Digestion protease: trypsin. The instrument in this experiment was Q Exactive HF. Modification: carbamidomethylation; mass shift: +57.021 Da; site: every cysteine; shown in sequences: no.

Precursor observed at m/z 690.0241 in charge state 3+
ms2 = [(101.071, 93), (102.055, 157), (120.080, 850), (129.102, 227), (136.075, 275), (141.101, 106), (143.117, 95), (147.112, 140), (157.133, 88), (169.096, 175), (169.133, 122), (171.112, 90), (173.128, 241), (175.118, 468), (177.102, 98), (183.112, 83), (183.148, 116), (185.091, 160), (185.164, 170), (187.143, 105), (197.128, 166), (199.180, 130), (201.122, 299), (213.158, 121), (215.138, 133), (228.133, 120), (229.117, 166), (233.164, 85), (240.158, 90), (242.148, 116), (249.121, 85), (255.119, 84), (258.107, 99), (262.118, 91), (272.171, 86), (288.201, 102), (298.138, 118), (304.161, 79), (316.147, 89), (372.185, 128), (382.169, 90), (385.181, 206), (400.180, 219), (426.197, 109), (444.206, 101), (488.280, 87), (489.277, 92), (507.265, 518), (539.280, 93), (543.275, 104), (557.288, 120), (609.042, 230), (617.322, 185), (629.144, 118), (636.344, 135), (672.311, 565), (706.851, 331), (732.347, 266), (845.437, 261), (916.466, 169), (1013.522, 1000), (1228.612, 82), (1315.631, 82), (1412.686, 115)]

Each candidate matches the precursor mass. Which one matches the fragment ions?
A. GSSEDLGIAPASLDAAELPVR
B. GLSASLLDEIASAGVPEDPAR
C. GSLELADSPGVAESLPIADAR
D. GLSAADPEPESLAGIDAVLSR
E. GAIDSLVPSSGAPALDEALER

Answer: E, GAIDSLVPSSGAPALDEALER.

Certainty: 0.99
Identified fragments:
  1013.522 y9
  507.265 y9++
  175.118 y1
  706.851 y14++
  732.347 y6
  845.437 y7
  400.180 internal PSSGA
  617.322 y5
  916.466 y8
  102.055 Imm-E
  557.288 b6
  298.138 internal IDS-H2O
  242.148 b3
  1412.686 y14
  426.197 b5-H2O
  444.206 b5
  101.071 a2
  539.280 b6-H2O
  316.147 internal IDS
  488.280 y4
  1315.631 y13
  1228.612 y12
  304.161 y2